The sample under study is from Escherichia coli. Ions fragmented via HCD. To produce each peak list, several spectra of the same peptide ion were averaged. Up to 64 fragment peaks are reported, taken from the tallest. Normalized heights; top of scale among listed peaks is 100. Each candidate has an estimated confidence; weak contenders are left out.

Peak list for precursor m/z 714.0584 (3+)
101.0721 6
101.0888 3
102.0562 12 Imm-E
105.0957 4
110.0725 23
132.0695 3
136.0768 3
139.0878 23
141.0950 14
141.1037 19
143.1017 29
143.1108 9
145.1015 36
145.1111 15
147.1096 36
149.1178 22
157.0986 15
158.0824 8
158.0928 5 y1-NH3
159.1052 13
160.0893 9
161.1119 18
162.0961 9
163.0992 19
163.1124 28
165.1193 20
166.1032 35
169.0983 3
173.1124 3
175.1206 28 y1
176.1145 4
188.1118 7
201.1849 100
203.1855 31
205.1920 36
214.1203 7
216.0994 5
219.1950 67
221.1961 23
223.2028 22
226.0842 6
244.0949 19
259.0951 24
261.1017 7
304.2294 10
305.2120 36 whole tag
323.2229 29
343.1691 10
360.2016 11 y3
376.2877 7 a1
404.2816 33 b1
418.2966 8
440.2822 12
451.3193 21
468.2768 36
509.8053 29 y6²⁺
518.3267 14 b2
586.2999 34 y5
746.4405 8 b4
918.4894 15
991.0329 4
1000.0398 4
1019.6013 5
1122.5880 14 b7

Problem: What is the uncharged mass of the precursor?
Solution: Subtract 1.00728 from the m/z and multiply the result by 3: 2139.153 Da.

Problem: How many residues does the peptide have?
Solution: The peptide is 13 residues long.

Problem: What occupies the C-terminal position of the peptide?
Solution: Arginine, i.e. R.

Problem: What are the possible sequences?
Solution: (itraq8)-VNEVNFDK(itraq8)PENAR (99%)